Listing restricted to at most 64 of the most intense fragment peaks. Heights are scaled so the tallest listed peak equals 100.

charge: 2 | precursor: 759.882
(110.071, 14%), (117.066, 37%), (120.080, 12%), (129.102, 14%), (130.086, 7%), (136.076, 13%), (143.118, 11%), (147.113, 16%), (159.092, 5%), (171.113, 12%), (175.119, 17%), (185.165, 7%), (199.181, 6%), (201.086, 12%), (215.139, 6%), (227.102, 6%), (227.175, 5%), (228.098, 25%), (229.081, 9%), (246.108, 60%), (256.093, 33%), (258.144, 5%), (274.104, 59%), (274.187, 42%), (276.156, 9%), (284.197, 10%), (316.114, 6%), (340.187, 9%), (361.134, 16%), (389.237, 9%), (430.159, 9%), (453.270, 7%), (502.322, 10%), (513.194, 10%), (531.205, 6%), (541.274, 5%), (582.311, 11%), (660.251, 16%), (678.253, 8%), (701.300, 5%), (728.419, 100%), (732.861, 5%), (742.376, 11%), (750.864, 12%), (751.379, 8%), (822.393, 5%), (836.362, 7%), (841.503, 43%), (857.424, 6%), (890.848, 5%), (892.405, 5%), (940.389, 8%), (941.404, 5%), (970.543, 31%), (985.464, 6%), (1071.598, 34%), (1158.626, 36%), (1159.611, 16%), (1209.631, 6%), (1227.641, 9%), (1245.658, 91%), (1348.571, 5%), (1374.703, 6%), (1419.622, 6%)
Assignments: 147.11 y1, 276.16 y2, 389.24 y3, 502.32 y4, 728.42 y6, 841.50 y7, 970.54 y8, 1071.60 y9, 1158.63 y10, 1245.66 y11, 1374.70 y12, 274.10 b2, 361.13 b3, 678.25 b6, 129.10 y1-H2O, 130.09 y1-NH3, 258.14 y2-H2O, 1227.64 y11-H2O, 256.09 b2-H2O, 430.16 b4-H2O, 531.21 b5-H2O, 660.25 b6-H2O, 117.07 a1, 246.11 a2, 199.18 internal LL-CO, 227.10 internal PE, 227.18 internal LL, 340.19 internal ELP, 453.27 internal LPEL, 582.31 internal PELLE
Proposed sequence: (cam)-SESSTELPELLEK (fair); alternatively SE(cam)SSTELPELLEK (speculative)
Measured neutral mass: 1517.749 Da

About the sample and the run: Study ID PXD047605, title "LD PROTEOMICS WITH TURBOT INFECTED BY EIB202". The sample analysed here came from Scophthalmus maximus. The sample: material: liver lipid droplets; time: 48 hours post-injection; treatment: PBS injection (control). The proteins underwent trypsin digestion. Acquired on Q Exactive HF with HCD.